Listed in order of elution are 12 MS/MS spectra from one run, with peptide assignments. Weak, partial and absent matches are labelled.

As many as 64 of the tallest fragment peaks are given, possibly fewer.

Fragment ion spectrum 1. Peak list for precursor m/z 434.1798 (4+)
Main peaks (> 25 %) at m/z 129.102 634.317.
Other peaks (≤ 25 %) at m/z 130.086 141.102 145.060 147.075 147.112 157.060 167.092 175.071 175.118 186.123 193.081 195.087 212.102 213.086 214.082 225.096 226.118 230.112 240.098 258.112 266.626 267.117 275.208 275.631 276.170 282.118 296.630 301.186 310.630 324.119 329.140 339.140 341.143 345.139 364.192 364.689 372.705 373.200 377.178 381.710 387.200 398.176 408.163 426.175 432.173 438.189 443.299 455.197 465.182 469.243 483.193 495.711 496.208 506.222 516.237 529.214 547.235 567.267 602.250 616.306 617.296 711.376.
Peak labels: 193.081: y(2)+ +SS | 195.087: b(2)+ +HG | 282.118: b(3)+ +S | 339.140: b(4)+ +G | 426.175: b(5)+ +S | 483.193: b(6)+ +G | 310.630: b(7)++ +H | 602.250: b(13)++ | 175.071: y(2)-H2O+ | 408.163: b(5)-H2O+ | 465.182: b(6)-H2O+ | 345.139: b(8)-H2O++ | 432.173: b(10)-H2O++ | 529.214: b(12)-H2O++ | 167.092: a(2)+ | 398.176: a(5)+ | 455.197: a(6)+
Suggested sequence: HGSGSGHSSSHGQHGSGSS 90%
Mass error: +0.2 ppm

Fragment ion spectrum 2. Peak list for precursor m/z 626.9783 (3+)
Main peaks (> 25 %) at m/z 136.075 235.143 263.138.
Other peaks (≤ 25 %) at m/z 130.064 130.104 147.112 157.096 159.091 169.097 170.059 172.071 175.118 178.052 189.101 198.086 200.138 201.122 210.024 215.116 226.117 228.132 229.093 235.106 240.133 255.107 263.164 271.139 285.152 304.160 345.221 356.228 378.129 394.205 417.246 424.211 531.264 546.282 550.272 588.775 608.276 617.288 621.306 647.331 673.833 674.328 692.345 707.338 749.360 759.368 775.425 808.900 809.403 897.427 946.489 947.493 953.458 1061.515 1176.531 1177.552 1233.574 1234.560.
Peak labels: 175.118: y(1)+ +R | 304.160: y(2)+ +E | 417.246: y(3)+ +L | 546.282: y(4)+ +E | 647.331: y(5)+ +T | 775.425: y(6)+ +K | 946.489: y(8)+ +GN | 1061.515: y(9)+ +N(deam) | 531.264: y(9)++ | 1176.531: y(10)+ +N(deam) | 588.775: y(10)++ | 1233.574: y(11)+ +G | 617.288: y(11)++ | 673.833: y(12)++ +L | 759.368: y(14)++ +GN | 808.900: y(15)++ +V | 263.138: b(2)+ +VY | 608.276: b(12)-NH3++ | 235.143: a(2)+ | 621.306: parent-NH3+++ | 157.096: int(VG) | 172.071: int(GN) | 200.138: int(NL-CO) | 228.132: int(NL) | 271.139: int(VGN) | 285.152: int(GNL) | 136.075: immonium Y | 674.328: y(12)++ M+1
Suggested sequence: VYVGNLGN(deam)N(deam)GNKTELER 98%
Mass error: +0.6 ppm

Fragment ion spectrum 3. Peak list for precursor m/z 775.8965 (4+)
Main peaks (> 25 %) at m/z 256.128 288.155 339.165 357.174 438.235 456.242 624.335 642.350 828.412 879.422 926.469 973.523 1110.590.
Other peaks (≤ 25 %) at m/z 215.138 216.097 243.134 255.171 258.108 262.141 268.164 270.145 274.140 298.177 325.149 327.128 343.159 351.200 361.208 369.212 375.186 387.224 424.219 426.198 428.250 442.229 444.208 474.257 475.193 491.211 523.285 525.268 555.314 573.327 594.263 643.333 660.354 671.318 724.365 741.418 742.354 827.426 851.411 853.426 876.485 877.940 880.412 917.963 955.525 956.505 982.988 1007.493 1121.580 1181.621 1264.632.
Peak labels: 262.141: y(2)+ +DK | 361.208: y(3)+ +V | 876.485: y(8)+ | 973.523: y(9)+ +P | 1110.590: y(10)+ +H | 1181.621: y(11)+ +A | 828.412: y(15)++ | 877.940: y(16)++ +V | 926.469: y(17)++ +P | 1264.632: y(24)++ | 288.155: b(3)+ +SLS | 375.186: b(4)+ +S | 474.257: b(5)+ +V | 573.327: b(6)+ +V | 660.354: b(7)+ +S | 1121.580: b(12)+ | 955.525: y(9)-H2O+ | 956.505: y(9)-NH3+ | 917.963: y(17)-NH3++ | 270.145: b(3)-H2O+ | 357.174: b(4)-H2O+ | 456.242: b(5)-H2O+ | 555.314: b(6)-H2O+ | 642.350: b(7)-H2O+ | 741.418: b(8)-H2O+ | 216.097: int(SQ) | 256.128: int(SSV-H2O) | 274.140: int(SSV) | 298.177: int(PVT) | 387.224: int(LSSV) | 475.193: int(VTC(cam)N) | 671.318: int(PVTC(cam)NV)
Suggested sequence: SLSSVVSVTSSSQPVTC(cam)NVAHPATNTKVDK 99%
Mass error: +2.0 ppm

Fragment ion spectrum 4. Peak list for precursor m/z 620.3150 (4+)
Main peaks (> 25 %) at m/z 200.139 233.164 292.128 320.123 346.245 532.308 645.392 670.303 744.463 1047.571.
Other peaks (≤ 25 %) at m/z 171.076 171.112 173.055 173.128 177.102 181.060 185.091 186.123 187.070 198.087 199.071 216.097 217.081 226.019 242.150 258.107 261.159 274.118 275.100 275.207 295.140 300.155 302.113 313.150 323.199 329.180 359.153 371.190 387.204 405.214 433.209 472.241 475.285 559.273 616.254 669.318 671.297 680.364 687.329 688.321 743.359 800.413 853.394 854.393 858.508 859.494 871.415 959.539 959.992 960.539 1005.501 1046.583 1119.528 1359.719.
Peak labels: 275.207: y(2)+ +KK | 346.245: y(3)+ +A | 475.285: y(4)+ +E | 532.308: y(5)+ +G | 645.392: y(6)+ +L | 323.199: y(6)++ | 744.463: y(7)+ +V | 859.494: y(8)+ +N(deam) | 960.539: y(9)+ +T | 1047.571: y(10)+ +S | 1359.719: y(13)+ +PSQ | 680.364: y(13)++ | 173.055: b(2)+ +N(deam)G | 320.123: b(3)+ +F | 433.209: b(4)+ +I | 1119.528: b(10)+ | 302.113: b(3)-H2O+ | 743.359: b(7)-H2O+ | 292.128: a(3)+ | 405.214: a(4)+ | 171.112: int(LG) | 185.091: int(PS) | 187.070: int(GE) | 198.087: int(QS-H2O) | 199.071: int(TN(deam)-H2O) | 200.139: int(AK) | 216.097: int(QS) | 217.081: int(TN(deam)) | 233.164: int(FI-CO) | 242.150: int(IQ) | 258.107: int(GEA) | 261.159: int(FI) | 295.140: int(PSQ-H2O) | 300.155: int(LGE) | 313.150: int(PSQ) | 329.180: int(IQS) | 359.153: int(KDD) | 371.190: int(LGEA) | 472.241: int(LKDD) | 616.254: int(PSQSTN(deam))
Suggested sequence: N(deam)GFIQSLKDDPSQSTN(deam)VLGEAKK 80%; alternatively N(deam)GFIQSLKDDPSQ(deam)STNVLGEAKK 15%
The peaks do not settle the modification site.

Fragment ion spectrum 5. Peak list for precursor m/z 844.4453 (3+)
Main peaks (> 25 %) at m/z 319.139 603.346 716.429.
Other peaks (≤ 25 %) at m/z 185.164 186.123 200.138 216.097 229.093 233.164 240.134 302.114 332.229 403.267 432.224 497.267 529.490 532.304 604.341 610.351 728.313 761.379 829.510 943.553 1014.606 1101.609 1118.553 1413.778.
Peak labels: 332.229: y(2)+ +K(cam)K | 403.267: y(3)+ +A | 532.304: y(4)+ +E | 603.346: y(5)+ +A | 716.429: y(6)+ +L | 829.510: y(7)+ +L | 943.553: y(8)+ +N | 1014.606: y(9)+ +A | 1101.609: y(10)+ +S | 1413.778: y(13)+ +PSQ | 319.139: b(3)+ +NGF | 432.224: b(4)+ +I | 1118.553: b(10)+ | 302.114: b(3)-NH3+ | 216.097: int(QS)
Suggested sequence: NGFIQSLKDDPSQSANLLAEAK(cam)K 65%; alternatively NGFIQSLKDDPSQSANLLAEAKK(cam) 5%
The peaks do not settle the modification site.

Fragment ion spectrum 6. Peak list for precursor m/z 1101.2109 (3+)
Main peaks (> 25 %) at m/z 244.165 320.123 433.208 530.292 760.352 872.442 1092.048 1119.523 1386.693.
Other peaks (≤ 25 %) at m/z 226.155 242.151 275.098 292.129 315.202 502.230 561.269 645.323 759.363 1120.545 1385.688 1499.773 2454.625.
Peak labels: 244.165: y(2)+ +PK | 315.202: y(3)+ +A | 530.292: y(5)+ +SQ | 645.323: y(6)+ +D | 759.363: y(7)+ +N | 872.442: y(8)+ +L | 1386.693: y(13)+ | 1499.773: y(14)+ +L | 1092.048: y(21)++ | 320.123: b(3)+ +N(deam)GF | 433.208: b(4)+ +I | 561.269: b(5)+ +Q | 1119.523: b(10)+ | 226.155: y(2)-H2O+ | 292.129: a(3)+ | 242.151: int(IQ)
Suggested sequence: N(deam)GFIQSLKDDPSQSANVLGEAQ(deam)KLNDSQAPK 70%; alternatively N(deam)GFIQSLKDDPSQSANVLGEAQKLN(deam)DSQAPK 10%; alternatively N(deam)GFIQSLKDDPSQSAN(deam)VLGEAQKLNDSQAPK 5%
The peaks do not settle the modification site.

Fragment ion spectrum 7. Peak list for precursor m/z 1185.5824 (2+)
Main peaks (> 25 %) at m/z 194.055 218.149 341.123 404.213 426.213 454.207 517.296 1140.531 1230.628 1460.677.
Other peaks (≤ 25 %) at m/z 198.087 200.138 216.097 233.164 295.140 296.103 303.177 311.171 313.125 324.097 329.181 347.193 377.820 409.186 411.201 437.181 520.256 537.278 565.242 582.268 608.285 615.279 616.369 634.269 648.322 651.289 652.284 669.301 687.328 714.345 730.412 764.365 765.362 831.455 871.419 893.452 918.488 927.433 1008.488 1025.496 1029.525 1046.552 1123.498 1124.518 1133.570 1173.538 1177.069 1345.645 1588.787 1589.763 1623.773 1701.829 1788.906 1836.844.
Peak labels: nothing assigned
Suggested sequence: none found

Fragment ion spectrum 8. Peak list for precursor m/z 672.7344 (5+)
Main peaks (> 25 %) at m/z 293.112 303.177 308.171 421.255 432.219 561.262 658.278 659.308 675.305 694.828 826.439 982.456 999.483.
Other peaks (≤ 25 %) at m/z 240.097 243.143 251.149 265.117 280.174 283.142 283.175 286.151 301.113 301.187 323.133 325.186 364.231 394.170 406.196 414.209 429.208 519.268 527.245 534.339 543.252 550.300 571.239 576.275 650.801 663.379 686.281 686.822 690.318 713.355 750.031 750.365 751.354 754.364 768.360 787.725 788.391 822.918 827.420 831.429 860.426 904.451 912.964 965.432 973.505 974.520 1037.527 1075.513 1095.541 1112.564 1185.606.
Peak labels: 303.177: y(2)+ +QR | 432.219: y(3)+ +E | 561.262: y(4)+ +E | 675.305: y(5)+ +N | 788.391: y(6)+ +L | 999.483: y(8)+ +PN | 1112.564: y(9)+ +L | 831.429: y(13)++ | 912.964: y(14)++ +Y | 301.113: b(3)+ +ADN | 429.208: b(4)+ +K | 576.275: b(5)+ +F | 690.318: b(6)+ +N | 1075.513: b(9)+ +KEQ | 659.308: b(11)++ +QN | 694.828: b(12)++ +A | 768.360: b(13)++ +F | 750.031: b(18)+++ | 787.725: b(19)+++ +L | 286.151: y(2)-NH3+ | 414.209: y(3)-H2O+ | 543.252: y(4)-H2O+ | 658.278: y(5)-NH3+ | 982.456: y(8)-NH3+ | 1095.541: y(9)-NH3+ | 822.918: y(13)-NH3++ | 904.451: y(14)-NH3++ | 650.801: b(11)-NH3++ | 243.143: int(NK) | 265.117: int(YE-CO) | 280.174: int(LH(cam)-CO) | 293.112: int(YE) | 308.171: int(LH(cam)) | 325.186: int(LPN) | 406.196: int(YEI) | 421.255: int(ILH(cam)) | 519.268: int(H(cam)LPN) | 534.339: int(ILH(cam)L) | 550.300: int(EILH(cam)) | 750.365: b(18)+++ M+1
Suggested sequence: ADNKFNKEQQNAFYEILH(cam)LPNLNEEQR 60%; alternatively ADNKFNKEQQNAFYE(cam)ILHLPNLNEEQR 15%
The peaks do not settle the modification site.

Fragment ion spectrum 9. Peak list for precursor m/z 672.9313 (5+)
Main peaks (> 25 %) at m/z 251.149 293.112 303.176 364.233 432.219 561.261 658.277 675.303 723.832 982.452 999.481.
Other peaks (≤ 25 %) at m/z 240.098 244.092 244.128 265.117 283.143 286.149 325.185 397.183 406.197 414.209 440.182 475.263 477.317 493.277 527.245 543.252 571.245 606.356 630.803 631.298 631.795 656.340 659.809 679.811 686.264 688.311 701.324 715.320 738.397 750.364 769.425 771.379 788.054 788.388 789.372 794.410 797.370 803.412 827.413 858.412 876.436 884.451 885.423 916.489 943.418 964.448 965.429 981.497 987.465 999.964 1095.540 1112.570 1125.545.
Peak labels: 303.176: y(2)+ +QR | 432.219: y(3)+ +E | 561.261: y(4)+ +E | 675.303: y(5)+ +N | 788.388: y(6)+ +L | 999.481: y(8)+ +PN | 1112.570: y(9)+ +L | 738.397: y(12)++ +ILH | 884.451: y(14)++ +YE | 876.436: b(7)+ | 631.298: b(10)++ +EQQ | 688.311: b(11)++ +N | 723.832: b(12)++ +A | 797.370: b(13)++ +F | 943.418: b(15)++ +YE | 999.964: b(16)++ +I | 750.364: b(18)+++ +LH | 788.054: b(19)+++ +L | 858.412: b(21)+++ +PN | 286.149: y(2)-NH3+ | 414.209: y(3)-H2O+ | 543.252: y(4)-H2O+ | 658.277: y(5)-NH3+ | 982.452: y(8)-NH3+ | 1095.540: y(9)-NH3+ | 794.410: y(13)-NH3++ | 987.465: b(8)-H2O+ | 679.811: b(11)-NH3++ | 715.320: b(12)-NH3++ | 244.092: int(NE) | 251.149: int(LH) | 265.117: int(YE-CO) | 293.112: int(YE) | 325.185: int(LPN) | 364.233: int(ILH) | 406.197: int(YEI) | 440.182: int(FYE) | 477.317: int(ILHL) | 493.277: int(EILH) | 631.795: b(10)++ M+1
Suggested sequence: ADNK(cm)FNKEQQNAFYEILHLPNLNEEQR 35%; alternatively ADNKFNK(cm)EQQNAFYEILHLPNLNEEQR 35%
The peaks do not settle the modification site.

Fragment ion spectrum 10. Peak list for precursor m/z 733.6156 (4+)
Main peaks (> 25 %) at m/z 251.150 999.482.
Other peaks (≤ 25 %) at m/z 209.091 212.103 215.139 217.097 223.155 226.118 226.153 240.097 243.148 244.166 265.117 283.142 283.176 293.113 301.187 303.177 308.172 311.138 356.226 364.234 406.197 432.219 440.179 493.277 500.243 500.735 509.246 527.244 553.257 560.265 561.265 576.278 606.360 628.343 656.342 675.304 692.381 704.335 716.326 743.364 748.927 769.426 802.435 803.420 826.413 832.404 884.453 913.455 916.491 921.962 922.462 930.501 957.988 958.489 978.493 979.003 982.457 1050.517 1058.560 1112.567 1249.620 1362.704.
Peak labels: 303.177: y(2)+ +QR | 432.219: y(3)+ +E | 561.265: y(4)+ +E | 675.304: y(5)+ +N | 999.482: y(8)+ +PNL | 500.243: y(8)++ | 1112.567: y(9)+ +L | 1249.620: y(10)+ +H | 1362.704: y(11)+ +L | 884.453: y(14)++ +YEI | 957.988: y(15)++ +F | 1050.517: y(17)++ +NA | 743.364: y(18)+++ +Q | 576.278: b(4)+ | 704.335: b(5)+ +Q | 832.404: b(6)+ +Q | 509.246: b(8)++ +NA | 982.457: y(8)-NH3+ | 500.735: b(8)-NH3++ | 364.234: int(ILH) | 406.197: int(YEI) | 440.179: int(FYE) | 493.277: int(EILH) | 958.489: y(15)++ M+1
Suggested sequence: (cam)-FNKEQQNAFYEILHLPNLNEEQR 50%; alternatively FNK(cam)EQQNAFYEILHLPNLNEEQR 15%; alternatively FNKE(cam)QQNAFYEILHLPNLNEEQR 5%
The peaks do not settle the modification site.

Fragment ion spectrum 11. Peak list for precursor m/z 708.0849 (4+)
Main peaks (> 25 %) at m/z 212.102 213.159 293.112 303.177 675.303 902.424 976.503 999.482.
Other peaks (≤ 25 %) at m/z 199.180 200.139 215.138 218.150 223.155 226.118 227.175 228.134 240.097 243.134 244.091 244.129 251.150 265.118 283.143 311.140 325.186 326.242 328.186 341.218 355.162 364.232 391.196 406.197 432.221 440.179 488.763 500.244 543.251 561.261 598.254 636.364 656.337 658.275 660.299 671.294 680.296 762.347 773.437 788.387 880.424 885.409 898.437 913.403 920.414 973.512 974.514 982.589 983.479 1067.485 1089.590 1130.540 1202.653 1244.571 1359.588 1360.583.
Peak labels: 303.177: y(2)+ +QR | 432.221: y(3)+ +E | 561.261: y(4)+ +E | 675.303: y(5)+ +N | 788.387: y(6)+ +L | 902.424: y(7)+ +N | 999.482: y(8)+ +P | 500.244: y(8)++ | 1130.540: y(9)+ +M | 1244.571: y(10)+ +N | 391.196: b(3)+ +FN(deam)K | 762.347: b(6)+ +DQQ | 920.414: b(8)+ +SA | 1067.485: b(9)+ +F | 1359.588: b(11)+ +YE | 680.296: b(11)++ | 543.251: y(4)-H2O+ | 658.275: y(5)-NH3+ | 885.409: y(7)-NH3+ | 671.294: b(11)-H2O++ | 325.186: int(PNL) | 341.218: int(ILN) | 406.197: int(YEI) | 440.179: int(FYE) | 1360.583: b(11)+ M+1
Suggested sequence: FN(deam)KDQQSAFYEILNMPNLNEEQR 85%; alternatively FNKDQ(deam)QSAFYEILNMPNLNEEQR 5%; alternatively FNKDQQ(deam)SAFYEILNMPNLNEEQR 5%
The peaks do not settle the modification site.
Mass error: +1.0 ppm

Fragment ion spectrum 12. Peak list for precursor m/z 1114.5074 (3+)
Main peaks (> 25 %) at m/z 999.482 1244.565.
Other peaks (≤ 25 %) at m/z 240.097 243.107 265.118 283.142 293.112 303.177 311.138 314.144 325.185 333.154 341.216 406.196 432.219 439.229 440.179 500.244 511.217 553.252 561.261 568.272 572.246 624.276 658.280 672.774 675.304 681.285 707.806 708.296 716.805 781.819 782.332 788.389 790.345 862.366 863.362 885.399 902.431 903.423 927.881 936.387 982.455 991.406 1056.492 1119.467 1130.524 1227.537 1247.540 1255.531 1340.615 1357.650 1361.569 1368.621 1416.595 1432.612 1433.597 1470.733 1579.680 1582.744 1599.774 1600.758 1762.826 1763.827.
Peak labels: 303.177: y(2)+ +QR | 432.219: y(3)+ +E | 561.261: y(4)+ +E | 675.304: y(5)+ +N | 788.389: y(6)+ +L | 902.431: y(7)+ +N | 999.482: y(8)+ +P | 500.244: y(8)++ | 1130.524: y(9)+ +M | 1244.565: y(10)+ +N | 1357.650: y(11)+ +L | 1470.733: y(12)+ +I | 1599.774: y(13)+ +E | 1762.826: y(14)+ +Y | 862.366: b(7)+ | 991.406: b(8)+ +E | 1119.467: b(9)+ +Q | 1361.569: b(11)+ +QN | 681.285: b(11)++ | 1432.612: b(12)+ +A | 716.805: b(12)++ | 1579.680: b(13)+ +F | 790.345: b(13)++ | 936.387: b(15)++ +YE | 658.280: y(5)-NH3+ | 885.399: y(7)-NH3+ | 982.455: y(8)-NH3+ | 1227.537: y(10)-NH3+ | 1340.615: y(11)-NH3+ | 1582.744: y(13)-NH3+ | 672.774: b(11)-NH3++ | 707.806: b(12)-H2O++ | 708.296: b(12)-NH3++ | 863.362: b(14)-NH3++ | 927.881: b(15)-NH3++ | 243.107: int(QN) | 265.118: int(YE-CO) | 283.142: int(FY-CO) | 293.112: int(YE) | 311.138: int(FY) | 314.144: int(QNA) | 325.185: int(PNL) | 333.154: int(NAF) | 341.216: int(ILN) | 406.196: int(YEI) | 439.229: int(PNLN) | 440.179: int(FYE) | 511.217: int(AFYE) | 568.272: int(PNLNE) | 1763.827: y(14)+ M+1
Suggested sequence: ADNNFNK(cm)EQQNAFYEILNMPNLNEEQR 65%

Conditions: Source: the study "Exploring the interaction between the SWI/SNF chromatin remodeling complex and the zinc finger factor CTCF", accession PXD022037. Material from Homo sapiens was analysed. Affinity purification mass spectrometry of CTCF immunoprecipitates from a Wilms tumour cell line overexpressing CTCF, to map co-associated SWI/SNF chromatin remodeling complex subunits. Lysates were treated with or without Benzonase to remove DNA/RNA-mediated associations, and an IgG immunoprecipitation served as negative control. Experimental condition: strain: WiT49; material: cell lysate immunoprecipitate; genotype: CTCF overexpression; treatment: anti-CTCF immunoprecipitation; lysate pretreatment: none. Cleaved with trypsin. The peptide ions were fragmented by HCD; the mass spectrometer was Q Exactive HF.